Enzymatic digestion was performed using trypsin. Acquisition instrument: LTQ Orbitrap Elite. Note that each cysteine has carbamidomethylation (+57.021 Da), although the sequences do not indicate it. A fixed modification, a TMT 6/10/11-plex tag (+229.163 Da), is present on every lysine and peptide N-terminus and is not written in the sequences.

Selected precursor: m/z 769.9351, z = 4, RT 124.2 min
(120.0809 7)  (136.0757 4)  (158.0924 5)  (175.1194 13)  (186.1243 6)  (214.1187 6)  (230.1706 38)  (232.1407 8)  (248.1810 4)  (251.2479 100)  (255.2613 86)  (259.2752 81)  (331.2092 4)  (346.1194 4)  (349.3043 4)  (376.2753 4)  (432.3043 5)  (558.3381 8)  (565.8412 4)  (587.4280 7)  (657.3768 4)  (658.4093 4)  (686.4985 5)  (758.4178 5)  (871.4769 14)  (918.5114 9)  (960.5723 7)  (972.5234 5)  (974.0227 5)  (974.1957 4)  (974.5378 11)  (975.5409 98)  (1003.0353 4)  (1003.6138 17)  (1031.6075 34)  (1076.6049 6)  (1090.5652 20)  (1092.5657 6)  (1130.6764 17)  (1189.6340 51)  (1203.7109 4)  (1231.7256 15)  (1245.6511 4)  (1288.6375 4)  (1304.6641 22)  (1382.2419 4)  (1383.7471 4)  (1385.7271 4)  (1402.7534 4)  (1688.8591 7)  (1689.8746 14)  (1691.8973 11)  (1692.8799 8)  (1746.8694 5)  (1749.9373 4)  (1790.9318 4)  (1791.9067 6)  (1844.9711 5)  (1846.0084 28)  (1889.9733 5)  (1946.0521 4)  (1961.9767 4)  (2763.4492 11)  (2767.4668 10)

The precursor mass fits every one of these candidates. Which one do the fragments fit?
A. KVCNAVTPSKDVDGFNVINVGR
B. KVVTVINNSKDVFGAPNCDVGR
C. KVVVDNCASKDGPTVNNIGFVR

A; KVCNAVTPSKDVDGFNVINVGR. Matches among the b and y ions: 19 for A, 7 for B and 5 for C.

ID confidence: confident, 99%
Assignments:
- F immonium, 120.0809
- y1-NH3, 158.0924
- y1, 175.1194
- internal-NV-CO, 186.1243
- internal-NV, 214.1187
- whole tag, 230.1706
- y2, 232.1407
- y3, 331.2092
- internal-CNA, 346.1194
- y5, 558.3381
- b6(2+), 565.8412
- b1, 587.4280
- internal-PSKD, 657.3768
- b2, 686.4985
- internal-PSKDVD, 871.4769
- y8, 918.5114
- b4, 960.5723
- y16(2+), 974.0227
- y9, 975.5409
- a5, 1003.6138
- b5, 1031.6075
- y10, 1090.5652
- b6, 1130.6764
- y11, 1189.6340
- b7, 1231.7256
- y21(2+), 1245.6511
- y12, 1304.6641
- y15, 1846.0084